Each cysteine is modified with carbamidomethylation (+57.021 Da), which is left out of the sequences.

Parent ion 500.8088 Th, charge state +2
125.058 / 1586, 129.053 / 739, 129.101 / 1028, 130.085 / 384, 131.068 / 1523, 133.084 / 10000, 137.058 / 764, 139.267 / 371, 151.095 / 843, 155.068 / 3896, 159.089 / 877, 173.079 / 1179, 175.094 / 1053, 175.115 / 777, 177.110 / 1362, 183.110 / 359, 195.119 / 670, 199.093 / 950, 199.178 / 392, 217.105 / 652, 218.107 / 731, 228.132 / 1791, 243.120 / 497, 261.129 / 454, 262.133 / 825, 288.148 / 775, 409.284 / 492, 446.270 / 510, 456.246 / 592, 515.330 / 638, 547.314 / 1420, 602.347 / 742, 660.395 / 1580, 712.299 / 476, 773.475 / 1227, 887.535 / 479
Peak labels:
- 175.115: y(1)
- 228.132: b(2)
- 446.270: y(4)
- 547.314: y(5)
- 660.395: y(6)
- 773.475: y(7)
- 887.535: y(8)
Rank 1: LNLLTSALR
P(correct): 99%
Mass error: -4.6 ppm
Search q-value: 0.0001
Neutral mass: 999.603 Da

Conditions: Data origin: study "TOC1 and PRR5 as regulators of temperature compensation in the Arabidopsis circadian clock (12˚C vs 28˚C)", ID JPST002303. Source species: Arabidopsis thaliana. The protease used was trypsin. Acquired on Orbitrap Exploris 480 with HCD.